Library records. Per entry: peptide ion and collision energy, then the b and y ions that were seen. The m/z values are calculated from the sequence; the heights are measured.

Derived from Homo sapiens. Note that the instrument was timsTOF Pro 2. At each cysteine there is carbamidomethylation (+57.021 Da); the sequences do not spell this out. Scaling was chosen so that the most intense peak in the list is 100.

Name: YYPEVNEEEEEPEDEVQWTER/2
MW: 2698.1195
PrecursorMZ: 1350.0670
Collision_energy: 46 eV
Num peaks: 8
405.209 100 y3
652.298 58 b5
719.347 92 y5
895.383 48 b7
1062.485 42 y8
1282.511 97 b10
1288.580 50 y10
1411.554 18 b11

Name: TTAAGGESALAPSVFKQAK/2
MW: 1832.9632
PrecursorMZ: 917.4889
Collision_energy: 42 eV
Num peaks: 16
218.150 85 y2
274.140 61 b3
346.208 56 y3
474.303 59 y4
588.262 15 b7
621.372 51 y5
675.294 52 b8
720.440 56 y6
746.332 93 b9
859.416 67 b10
904.525 76 y8
930.453 15 b11
975.562 100 y9
1088.646 13 y10
1159.683 26 y11
1246.715 32 y12

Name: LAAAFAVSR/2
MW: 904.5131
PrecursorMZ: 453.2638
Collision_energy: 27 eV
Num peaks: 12
256.166 5 b3
262.151 3 y2
327.203 4 b4
361.219 9 y3
432.257 32 y4
474.271 2 b5
545.308 2 b6
579.325 55 y5
650.362 51 y6
721.399 100 y7
731.409 1 b8
792.436 51 y8

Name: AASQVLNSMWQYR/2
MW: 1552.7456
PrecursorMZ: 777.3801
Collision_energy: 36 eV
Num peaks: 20
230.114 2 b3
338.182 13 y2
358.172 28 b4
457.241 22 b5
466.241 26 y3
570.325 13 b6
652.320 37 y4
684.367 9 b7
771.400 16 b8
783.361 22 y5
870.393 61 y6
902.440 8 b9
984.436 56 y7
1088.519 6 b10
1097.520 100 y8
1196.588 19 y9
1216.578 8 b11
1324.647 10 y10
1379.641 2 b12
1411.679 6 y11

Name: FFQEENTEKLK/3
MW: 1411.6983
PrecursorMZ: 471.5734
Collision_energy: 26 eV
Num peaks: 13
366.716 20 y6(2+)
388.292 39 y3
423.203 49 b3
495.759 72 y8(2+)
517.334 38 y4
559.788 100 y9(2+)
618.382 30 y5
633.322 85 y10(2+)
633.804 54 b10(2+)
681.288 32 b5
732.425 35 y6
861.468 34 y7
990.510 7 y8

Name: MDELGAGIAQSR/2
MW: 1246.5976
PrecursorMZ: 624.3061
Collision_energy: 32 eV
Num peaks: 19
247.075 14 b2
262.151 16 y2
376.117 22 b3
390.210 14 y3
461.247 16 y4
489.201 3 b4
546.223 13 b5
574.331 12 y5
617.260 5 b6
631.352 46 y6
674.281 9 b7
702.389 19 y7
759.411 100 y8
787.365 13 b8
858.403 12 b9
872.495 27 y9
986.461 7 b10
1001.537 16 y10
1116.564 12 y11

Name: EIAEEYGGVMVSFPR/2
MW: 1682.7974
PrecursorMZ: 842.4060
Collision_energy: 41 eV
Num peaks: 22
243.134 46 b2
272.172 55 y2
314.171 67 b3
419.240 46 y3
443.214 73 b4
506.272 81 y4
572.256 68 b5
605.341 37 y5
735.320 48 b6
736.381 100 y6
792.341 27 b7
835.449 24 y7
849.362 20 b8
892.471 43 y8
948.431 30 b9
949.492 100 y9
1079.471 13 b10
1112.556 69 y10
1241.598 23 y11
1370.641 23 y12
1441.678 15 y13
1509.693 6 b14

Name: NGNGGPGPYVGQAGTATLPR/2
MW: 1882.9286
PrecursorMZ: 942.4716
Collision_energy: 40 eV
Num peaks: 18
272.172 61 y2
400.158 74 b5
486.303 56 y4
554.232 33 b7
557.341 24 y5
658.388 48 y6
715.410 100 y7
786.447 34 y8
814.348 64 b9
913.416 54 b10
914.505 55 y9
970.438 36 b11
971.527 35 y10
1070.595 26 y11
1098.496 28 b12
1169.533 38 b13
1226.555 49 b14
1612.771 23 b18

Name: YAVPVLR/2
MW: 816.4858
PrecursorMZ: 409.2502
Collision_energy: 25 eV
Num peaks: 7
235.108 16 b2
288.203 16 y2
334.176 14 b3
387.271 17 y3
484.324 100 y4
583.393 48 y5
654.430 76 y6

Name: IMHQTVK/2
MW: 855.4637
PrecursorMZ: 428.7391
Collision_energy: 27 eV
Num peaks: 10
245.132 3 b2
246.181 1 y2
347.229 7 y3
382.191 8 b3
475.287 20 y4
510.249 9 b4
611.297 17 b5
612.346 100 y5
710.365 6 b6
743.387 66 y6

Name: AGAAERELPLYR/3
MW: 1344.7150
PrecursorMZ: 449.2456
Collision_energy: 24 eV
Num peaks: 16
274.663 25 y4(2+)
331.205 24 y5(2+)
338.182 9 y2
399.709 11 b8(2+)
451.266 21 y3
473.777 16 y7(2+)
538.298 21 y8(2+)
548.319 60 y4
556.284 5 b6
573.817 45 y9(2+)
609.336 84 y10(2+)
637.846 100 y11(2+)
661.403 11 y5
685.326 12 b7
790.446 5 y6
798.410 17 b8

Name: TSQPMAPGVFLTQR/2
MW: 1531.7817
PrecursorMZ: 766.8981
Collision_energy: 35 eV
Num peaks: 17
317.146 56 b3
404.225 76 y3
414.198 87 b4
517.309 9 y4
545.239 43 b5
616.276 100 b6
664.378 69 y5
713.329 29 b7
763.446 23 y6
770.350 41 b8
820.468 71 y7
869.419 43 b9
917.520 74 y8
988.557 9 y9
1016.487 43 b10
1119.598 22 y10
1216.651 66 y11

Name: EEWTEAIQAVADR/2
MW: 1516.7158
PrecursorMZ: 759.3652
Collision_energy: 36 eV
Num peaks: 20
259.092 64 b2
290.146 43 y2
361.183 73 y3
445.172 48 b3
460.251 33 y4
531.289 75 y5
546.219 21 b4
659.347 59 y6
675.262 52 b5
746.299 86 b6
772.431 100 y7
843.468 74 y8
859.383 19 b7
972.511 94 y9
987.442 20 b8
1058.479 14 b9
1073.559 42 y10
1157.547 30 b10
1228.584 34 b11
1259.638 28 y11

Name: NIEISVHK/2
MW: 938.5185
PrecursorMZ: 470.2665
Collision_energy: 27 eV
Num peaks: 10
228.134 10 b2
284.172 48 y2
357.177 20 b3
383.240 73 y3
470.261 57 b4
557.293 34 b5
583.356 31 y5
656.361 27 b6
712.399 100 y6
793.420 24 b7